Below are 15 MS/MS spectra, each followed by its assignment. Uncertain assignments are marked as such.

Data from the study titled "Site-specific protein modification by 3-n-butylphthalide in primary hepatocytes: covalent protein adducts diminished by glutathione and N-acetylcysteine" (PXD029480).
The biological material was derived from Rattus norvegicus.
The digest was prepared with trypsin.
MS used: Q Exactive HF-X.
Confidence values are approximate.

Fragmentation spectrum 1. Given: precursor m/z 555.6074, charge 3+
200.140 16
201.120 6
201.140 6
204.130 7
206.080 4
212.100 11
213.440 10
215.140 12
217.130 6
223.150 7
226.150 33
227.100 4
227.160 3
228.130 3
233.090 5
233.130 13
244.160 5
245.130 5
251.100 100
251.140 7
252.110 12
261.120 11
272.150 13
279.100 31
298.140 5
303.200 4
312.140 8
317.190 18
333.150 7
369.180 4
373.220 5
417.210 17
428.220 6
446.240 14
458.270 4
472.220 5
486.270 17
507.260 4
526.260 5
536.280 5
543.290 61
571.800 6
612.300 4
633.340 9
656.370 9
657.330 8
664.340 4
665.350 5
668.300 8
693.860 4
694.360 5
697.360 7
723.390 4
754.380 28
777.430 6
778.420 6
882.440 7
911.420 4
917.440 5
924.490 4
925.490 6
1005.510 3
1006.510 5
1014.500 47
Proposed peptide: DYFPKPYPNPEAAR (very high, 99%)
Protein: Cytochrome c-1 (Cyc1, D3ZFQ8)
Assignments: 251.100 a2, 543.290 y5, 1014.500 y9, 279.100 b2, 754.380 y7, 317.190 y3, 486.270 internal PKPY, 446.240 y4, 272.150 y5²⁺, 657.330 y6, 428.220 y4-H2O, 571.800 y10²⁺, 526.260 y5-NH3, 694.360 y12²⁺ 13C, 472.220 internal PYPN, 373.220 internal FPK, 917.440 y8, 245.130 internal FP, 298.140 internal PEA, 227.100 internal PE, 369.180 y7-NH3²⁺, 693.860 y12²⁺, 911.420 b7

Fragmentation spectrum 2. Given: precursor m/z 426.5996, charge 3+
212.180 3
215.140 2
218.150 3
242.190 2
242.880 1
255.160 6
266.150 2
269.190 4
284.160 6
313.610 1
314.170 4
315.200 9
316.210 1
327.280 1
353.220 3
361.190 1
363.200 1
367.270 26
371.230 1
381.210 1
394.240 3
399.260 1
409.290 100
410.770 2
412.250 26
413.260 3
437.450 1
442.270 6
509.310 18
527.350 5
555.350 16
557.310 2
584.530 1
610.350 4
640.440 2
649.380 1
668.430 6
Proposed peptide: KLEAIITPPPAK (very high, 99%)
Protein: Core histone macro-H2A.1 (Macroh2a1, Q02874)
Assignments: 412.250 y4, 509.310 y5, 555.350 b5, 315.200 y3, 442.270 b4, 255.160 y5²⁺, 668.430 b6, 314.170 internal LEA, 610.350 y6, 218.150 y2, 353.220 b3-H2O, 640.440 a6, 242.190 b2, 266.150 internal PPA, 363.200 internal PPPA, 399.260 internal AIIT, 371.230 b3

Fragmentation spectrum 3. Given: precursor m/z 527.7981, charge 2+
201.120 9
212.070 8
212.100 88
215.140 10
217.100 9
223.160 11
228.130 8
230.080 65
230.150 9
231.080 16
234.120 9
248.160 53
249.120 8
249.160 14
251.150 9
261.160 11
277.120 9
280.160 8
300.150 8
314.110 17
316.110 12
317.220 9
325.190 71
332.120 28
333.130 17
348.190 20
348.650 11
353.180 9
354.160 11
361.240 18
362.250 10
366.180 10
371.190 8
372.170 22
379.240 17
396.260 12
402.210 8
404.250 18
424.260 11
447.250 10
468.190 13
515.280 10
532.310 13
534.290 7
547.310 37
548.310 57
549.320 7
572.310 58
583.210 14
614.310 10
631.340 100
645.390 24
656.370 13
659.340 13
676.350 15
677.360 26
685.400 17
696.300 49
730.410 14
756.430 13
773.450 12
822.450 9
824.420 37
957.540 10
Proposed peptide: PNLVPSVSNK (very high, 99%)
Protein: Cytochrome c oxidase subunit 5B, mitochondrial (Cox5b, P12075)
Assignments: 631.340 y6, 212.100 b2, 325.190 b3, 348.190 y3, 730.410 y7, 396.260 a4, 261.160 y2, 424.260 b4, 957.540 y9, 614.310 y6-NH3, 447.250 y4, 534.290 y5

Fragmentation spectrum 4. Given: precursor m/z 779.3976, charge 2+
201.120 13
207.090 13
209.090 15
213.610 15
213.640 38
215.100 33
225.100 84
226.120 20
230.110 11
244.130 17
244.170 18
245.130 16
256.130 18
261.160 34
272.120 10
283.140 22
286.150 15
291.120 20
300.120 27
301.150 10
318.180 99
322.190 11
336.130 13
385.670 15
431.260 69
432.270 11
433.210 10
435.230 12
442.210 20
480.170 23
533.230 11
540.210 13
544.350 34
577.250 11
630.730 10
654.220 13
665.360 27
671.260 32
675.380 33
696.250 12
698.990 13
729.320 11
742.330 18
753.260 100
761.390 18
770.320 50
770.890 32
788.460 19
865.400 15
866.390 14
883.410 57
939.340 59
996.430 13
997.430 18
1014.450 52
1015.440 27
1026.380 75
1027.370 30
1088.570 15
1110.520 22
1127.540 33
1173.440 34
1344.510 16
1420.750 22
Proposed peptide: HSNSNMVIMLIGNK (very high, 99%)
Assignments: 318.180 y3, 225.100 b2, 431.260 y4, 883.410 b8, 1014.450 b9, 770.320 b7, 261.160 y2, 544.350 y5, 1127.540 b10, 675.380 y6, 770.890 precursor-NH3²⁺, 671.260 b6, 1420.750 y13, 1110.520 b10-NH3, 442.210 b8²⁺, 788.460 y7, 742.330 a7, 997.430 b9-NH3, 244.130 y2-NH3, 385.670 b7²⁺, 865.400 b8-H2O, 866.390 b8-NH3, 540.210 b5, 654.220 b6-NH3, 996.430 b9-H2O, 207.090 b2-H2O, 301.150 y3-NH3, 433.210 b8-H2O²⁺

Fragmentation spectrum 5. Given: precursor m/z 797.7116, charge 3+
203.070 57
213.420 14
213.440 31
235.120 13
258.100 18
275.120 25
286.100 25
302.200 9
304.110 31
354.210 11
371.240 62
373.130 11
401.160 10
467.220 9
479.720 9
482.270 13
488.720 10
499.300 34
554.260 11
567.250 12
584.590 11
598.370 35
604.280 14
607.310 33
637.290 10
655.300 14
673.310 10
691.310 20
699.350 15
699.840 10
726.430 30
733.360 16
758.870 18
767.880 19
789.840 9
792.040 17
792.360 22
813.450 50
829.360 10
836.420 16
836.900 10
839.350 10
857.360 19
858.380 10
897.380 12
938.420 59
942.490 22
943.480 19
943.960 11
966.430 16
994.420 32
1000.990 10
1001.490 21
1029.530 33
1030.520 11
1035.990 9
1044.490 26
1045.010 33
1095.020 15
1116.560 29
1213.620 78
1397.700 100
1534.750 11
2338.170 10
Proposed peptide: SDTSDTLHHPSPSSESQVQPVR (very high, 99%)
Protein: Guanidino acid hydrolase, mitochondrial (Agmat, Q0D2L3)
Assignments: 1397.700 y13, 1213.620 y11, 371.240 y3, 938.420 b18-NH3²⁺, 203.070 b2, 813.450 y7, 598.370 y5, 499.300 y4, 1029.530 y9, 607.310 y11²⁺, 994.420 b9, 304.110 b3, 726.430 y6, 1116.560 y10, 1044.490 y19²⁺, 286.100 b3-H2O, 942.490 y8, 1001.490 y18²⁺ 13C, 767.880 y14²⁺, 857.360 b8, 943.480 y17²⁺, 758.870 y14-H2O²⁺, 792.040 precursor-NH3³⁺, 836.420 y15²⁺, 966.430 a9, 1095.020 y20²⁺, 699.350 y13²⁺, 482.270 y4-NH3, 235.120 internal HP, 897.380 b17²⁺, 373.130 b4-H2O, 354.210 y3-NH3, 1534.750 y14, 1000.990 y18²⁺, 839.350 b8-H2O, 467.220 internal DTLH, 789.840 b15²⁺, 1035.990 y19-NH3²⁺

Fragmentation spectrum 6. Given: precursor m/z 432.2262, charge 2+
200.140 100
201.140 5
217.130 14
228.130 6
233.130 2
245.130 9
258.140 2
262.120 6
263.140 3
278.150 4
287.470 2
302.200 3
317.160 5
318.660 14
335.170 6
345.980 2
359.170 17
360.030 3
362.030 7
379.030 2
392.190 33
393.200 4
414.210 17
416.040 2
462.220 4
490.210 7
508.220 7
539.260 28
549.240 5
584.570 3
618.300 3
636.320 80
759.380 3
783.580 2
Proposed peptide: NLPFGGMK (very high, 99%)
Protein: 2-aminomuconic semialdehyde dehydrogenase (Aldh8a1, D3ZXY4)
Assignments: 200.140 a2, 636.320 y6, 392.190 y4, 539.260 y5, 359.170 internal PFGG, 318.660 y6²⁺, 490.210 internal PFGGM, 228.130 b2, 335.170 y3, 317.160 y3-H2O, 278.150 y2

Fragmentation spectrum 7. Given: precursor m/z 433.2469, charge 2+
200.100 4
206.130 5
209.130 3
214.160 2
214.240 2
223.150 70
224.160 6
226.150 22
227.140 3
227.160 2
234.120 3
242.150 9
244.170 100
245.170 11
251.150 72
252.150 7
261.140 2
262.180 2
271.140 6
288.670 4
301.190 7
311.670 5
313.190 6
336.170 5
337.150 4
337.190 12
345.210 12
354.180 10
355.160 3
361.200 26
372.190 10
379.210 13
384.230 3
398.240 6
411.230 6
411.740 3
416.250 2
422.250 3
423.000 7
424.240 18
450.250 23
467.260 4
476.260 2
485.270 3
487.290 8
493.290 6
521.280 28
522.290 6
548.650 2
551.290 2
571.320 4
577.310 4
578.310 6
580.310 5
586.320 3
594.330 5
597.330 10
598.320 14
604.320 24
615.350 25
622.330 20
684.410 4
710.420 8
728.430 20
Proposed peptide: HLQAATPK (very high, 99%)
Protein: Ornithine transcarbamylase, mitochondrial (Otc, P00481)
Assignments: 244.170 y2, 251.150 b2, 521.280 b5, 361.200 b3-H2O, 615.350 y6, 604.320 b6-H2O, 450.250 b4, 622.330 b6, 728.430 y7, 424.240 precursor-H2O²⁺, 598.320 y6-NH3, 379.210 b3, 345.210 y3, 597.330 y6-H2O, 372.190 internal QAAT, 242.150 internal LQ, 710.420 y7-H2O, 487.290 y5, 398.240 y4-H2O, 271.140 internal QAA, 493.290 a5, 311.670 b6²⁺, 227.140 y2-NH3, 422.250 a4, 261.140 b5²⁺, 416.250 y4

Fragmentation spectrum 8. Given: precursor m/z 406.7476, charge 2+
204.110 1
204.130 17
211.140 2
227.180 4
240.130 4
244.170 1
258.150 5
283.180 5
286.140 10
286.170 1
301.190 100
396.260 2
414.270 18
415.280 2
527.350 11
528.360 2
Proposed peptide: DGIILPGK (moderate, 75%)
Assignments: 301.190 y3, 414.270 y4, 527.350 y5, 286.140 b3, 258.150 a3, 396.260 y4-H2O

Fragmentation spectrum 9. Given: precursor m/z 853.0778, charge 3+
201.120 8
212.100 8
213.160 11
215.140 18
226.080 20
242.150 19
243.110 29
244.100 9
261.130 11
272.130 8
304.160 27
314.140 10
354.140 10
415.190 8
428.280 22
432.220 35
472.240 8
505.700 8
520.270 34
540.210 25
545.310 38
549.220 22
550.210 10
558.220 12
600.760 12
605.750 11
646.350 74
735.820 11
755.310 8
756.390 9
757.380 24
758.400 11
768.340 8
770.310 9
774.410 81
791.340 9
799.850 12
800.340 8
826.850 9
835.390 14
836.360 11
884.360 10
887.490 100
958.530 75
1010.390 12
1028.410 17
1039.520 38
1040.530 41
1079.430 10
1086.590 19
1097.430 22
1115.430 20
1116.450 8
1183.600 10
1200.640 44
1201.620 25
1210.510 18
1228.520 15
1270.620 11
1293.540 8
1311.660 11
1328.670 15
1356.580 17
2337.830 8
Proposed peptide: IM[Oxidation]QDHNEGSSLQNQALQTLQER picked at isotope +1 (very high, 99%)
Protein: Golgin subfamily A member 5 (Golga5, Q3ZU82)
Assignments: 887.490 y7, 774.410 y6, 958.530 y8, 646.350 y5, 1200.640 y10, 545.310 y4, 432.220 y3, 243.110 internal QN, 304.160 y2, 757.380 y6-NH3, 1097.430 b10-H2O, 549.220 b10-H2O²⁺, 1115.430 b10, 1086.590 y9, 242.150 internal LQ, 215.140 internal TL, 1210.510 b11-H2O, 1356.580 b12, 1028.410 b9, 1228.520 b11, 1328.670 y11, 558.220 b10²⁺, 1010.390 b9-H2O, 799.850 b14²⁺, 261.130 b2, 735.820 b13²⁺, 1311.660 y11-NH3, 605.750 b11-H2O²⁺, 1183.600 y10-NH3, 884.360 b7, 826.850 b15-NH3²⁺, 791.340 b14-NH3²⁺, 756.390 y6-H2O, 415.190 y3-NH3, 505.700 b9-H2O²⁺, 755.310 b6, 472.240 internal TLQE

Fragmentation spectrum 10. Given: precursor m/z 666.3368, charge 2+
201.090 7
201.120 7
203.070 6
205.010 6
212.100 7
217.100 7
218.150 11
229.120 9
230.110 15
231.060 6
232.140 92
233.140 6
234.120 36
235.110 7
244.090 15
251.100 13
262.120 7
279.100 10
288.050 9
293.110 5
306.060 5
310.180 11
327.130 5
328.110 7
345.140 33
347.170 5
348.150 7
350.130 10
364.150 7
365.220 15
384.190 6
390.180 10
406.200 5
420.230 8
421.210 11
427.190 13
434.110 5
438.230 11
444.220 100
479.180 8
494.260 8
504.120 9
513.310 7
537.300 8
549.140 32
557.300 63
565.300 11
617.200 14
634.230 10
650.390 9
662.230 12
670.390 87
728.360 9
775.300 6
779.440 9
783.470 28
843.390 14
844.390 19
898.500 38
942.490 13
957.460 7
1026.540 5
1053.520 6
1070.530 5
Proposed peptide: NFQYELVQYK (high, 90%)
Assignments: 234.120 a2, 942.490 y7, 438.230 y3, 421.210 y3-NH3, 310.180 y2, 390.180 b3, 779.440 y6, 650.390 y5, 537.300 y4, 262.120 b2, 1053.520 y8-NH3

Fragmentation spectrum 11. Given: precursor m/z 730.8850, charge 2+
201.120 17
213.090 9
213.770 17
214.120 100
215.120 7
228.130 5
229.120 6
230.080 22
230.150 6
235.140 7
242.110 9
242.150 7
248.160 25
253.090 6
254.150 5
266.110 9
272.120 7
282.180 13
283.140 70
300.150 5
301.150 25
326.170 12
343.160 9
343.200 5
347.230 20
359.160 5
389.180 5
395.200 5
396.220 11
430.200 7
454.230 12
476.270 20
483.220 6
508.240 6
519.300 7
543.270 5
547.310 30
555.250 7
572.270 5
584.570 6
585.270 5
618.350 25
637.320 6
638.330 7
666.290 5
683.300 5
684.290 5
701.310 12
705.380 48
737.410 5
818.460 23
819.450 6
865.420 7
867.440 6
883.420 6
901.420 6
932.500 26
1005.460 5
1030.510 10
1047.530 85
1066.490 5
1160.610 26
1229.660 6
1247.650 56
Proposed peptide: NVSLN[Deamidated]NLSAAEVTK (high, 95%)
Protein: NADH dehydrogenase [ubiquinone] 1 alpha subcomplex subunit 2 (Ndufa2, D3ZS58)
Assignments: 214.120 b2, 1047.530 y10, 283.140 b3-H2O, 1247.650 y12, 705.380 y7, 547.310 y5, 932.500 y9, 1160.610 y11, 301.150 b3, 618.350 y6, 248.160 y2, 818.460 y8, 347.230 y3, 476.270 y4, 396.220 b4-H2O, 1030.510 y10-NH3, 343.160 internal LN[Deamidated]N, 230.150 y2-H2O, 229.120 internal LN[Deamidated], 1229.660 y12-H2O, 343.200 internal LSAA

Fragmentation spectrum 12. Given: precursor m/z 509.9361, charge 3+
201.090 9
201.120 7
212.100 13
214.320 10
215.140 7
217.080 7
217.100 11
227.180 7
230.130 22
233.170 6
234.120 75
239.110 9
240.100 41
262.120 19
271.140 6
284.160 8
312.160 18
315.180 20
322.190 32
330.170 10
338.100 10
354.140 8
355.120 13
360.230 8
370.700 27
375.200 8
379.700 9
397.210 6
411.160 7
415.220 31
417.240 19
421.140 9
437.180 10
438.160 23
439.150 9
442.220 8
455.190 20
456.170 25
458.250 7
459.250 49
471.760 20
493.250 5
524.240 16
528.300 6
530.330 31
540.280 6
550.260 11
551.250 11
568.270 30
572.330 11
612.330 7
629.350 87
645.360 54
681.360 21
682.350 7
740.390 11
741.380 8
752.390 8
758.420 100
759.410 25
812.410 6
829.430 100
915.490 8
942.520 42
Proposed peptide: QQDTILAEGLHFR (very high, 99%)
Protein: Prohibitin-2 (Phb2, Q5XIH7)
Assignments: 829.430 y7, 629.350 y5, 459.250 y3, 942.520 y8, 240.100 b2-NH3, 322.190 y2, 415.220 y7²⁺, 568.270 b5-H2O, 370.700 y6-H2O²⁺, 456.170 b4-NH3, 230.130 y3²⁺, 681.360 b6-H2O, 455.190 b4-H2O, 471.760 y8²⁺, 315.180 y5²⁺, 355.120 b3-NH3, 740.390 y6-H2O, 572.330 y4, 239.110 b2-H2O, 379.700 y6²⁺, 354.140 b3-H2O, 752.390 b7-H2O, 442.220 y3-NH3, 741.380 y6-NH3, 612.330 y5-NH3, 217.080 internal DT, 215.140 internal TI, 682.350 b6-NH3, 812.410 y7-NH3, 528.300 y9²⁺

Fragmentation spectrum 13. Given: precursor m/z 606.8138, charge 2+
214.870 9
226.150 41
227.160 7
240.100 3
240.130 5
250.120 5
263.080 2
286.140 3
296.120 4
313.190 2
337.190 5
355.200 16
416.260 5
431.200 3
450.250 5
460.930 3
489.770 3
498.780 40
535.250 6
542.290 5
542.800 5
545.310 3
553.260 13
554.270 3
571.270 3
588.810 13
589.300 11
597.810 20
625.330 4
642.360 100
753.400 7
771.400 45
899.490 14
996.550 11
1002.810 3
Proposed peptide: ESPKEPEQLR (very high, 99%)
Protein: Heterogeneous nuclear ribonucleoprotein A1 (Hnrnpa1, P04256)
Assignments: 642.360 y5, 771.400 y6, 498.780 y8²⁺, 597.810 precursor-H2O²⁺, 355.200 internal PKE, 899.490 y7, 553.260 b5-H2O, 996.550 y8, 753.400 y6-H2O, 542.290 y9²⁺, 450.250 y7²⁺, 416.260 y3, 337.190 internal PKE-H2O, 625.330 y5-NH3, 296.120 b3-H2O, 286.140 b5²⁺, 489.770 y8-H2O²⁺, 545.310 y4, 571.270 b5, 313.190 internal SPK

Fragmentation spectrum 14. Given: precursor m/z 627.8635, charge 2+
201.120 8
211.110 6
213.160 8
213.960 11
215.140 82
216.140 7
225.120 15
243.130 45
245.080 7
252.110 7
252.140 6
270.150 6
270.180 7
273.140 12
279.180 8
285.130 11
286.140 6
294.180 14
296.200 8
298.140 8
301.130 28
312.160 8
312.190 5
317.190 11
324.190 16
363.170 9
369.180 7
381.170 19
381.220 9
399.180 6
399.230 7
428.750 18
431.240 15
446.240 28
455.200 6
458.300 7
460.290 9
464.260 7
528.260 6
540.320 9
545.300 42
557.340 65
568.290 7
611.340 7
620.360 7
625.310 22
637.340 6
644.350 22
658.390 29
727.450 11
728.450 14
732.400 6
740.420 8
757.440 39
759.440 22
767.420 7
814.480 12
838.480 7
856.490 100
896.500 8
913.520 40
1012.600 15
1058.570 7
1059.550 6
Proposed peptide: ELVGVLVNHFK (very high, 99%)
Protein: Unconventional myosin-Id (Myo1d, Q63357)
Assignments: 856.490 y7, 215.140 a2, 243.130 b2, 913.520 y8, 757.440 y6, 644.350 y5, 428.750 y7²⁺, 324.190 b3-H2O, 1012.600 y9, 431.240 y3, 225.120 b2-H2O, 294.180 y2, 381.220 b4-H2O, 896.500 y8-NH3, 213.160 internal LV, 740.420 y6-NH3, 252.110 internal NH, 399.230 b4, 464.260 internal LVNH, 270.180 internal LVG, 528.260 y4-NH3

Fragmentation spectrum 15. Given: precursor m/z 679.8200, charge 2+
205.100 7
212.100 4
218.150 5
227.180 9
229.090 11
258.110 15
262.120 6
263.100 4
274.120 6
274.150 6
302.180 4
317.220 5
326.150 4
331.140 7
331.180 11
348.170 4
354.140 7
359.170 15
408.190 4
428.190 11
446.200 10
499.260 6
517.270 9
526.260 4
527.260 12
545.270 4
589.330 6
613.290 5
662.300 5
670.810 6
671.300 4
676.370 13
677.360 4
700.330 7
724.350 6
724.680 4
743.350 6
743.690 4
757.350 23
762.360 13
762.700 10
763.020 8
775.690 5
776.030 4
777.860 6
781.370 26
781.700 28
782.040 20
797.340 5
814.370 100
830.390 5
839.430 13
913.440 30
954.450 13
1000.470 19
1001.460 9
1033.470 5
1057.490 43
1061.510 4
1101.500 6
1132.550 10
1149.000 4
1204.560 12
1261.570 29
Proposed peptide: AGEFDYSGSQAVK (high, 85%)
Protein: Carbamoyl-phosphate synthase [ammonia], mitochondrial (Cps1, P07756)
Assignments: 258.110 b3, 676.370 y7, 839.430 y8, 954.450 y9, 670.810 precursor-H2O²⁺, 1101.500 y10, 589.330 y6, 317.220 y3, 671.300 precursor-NH3²⁺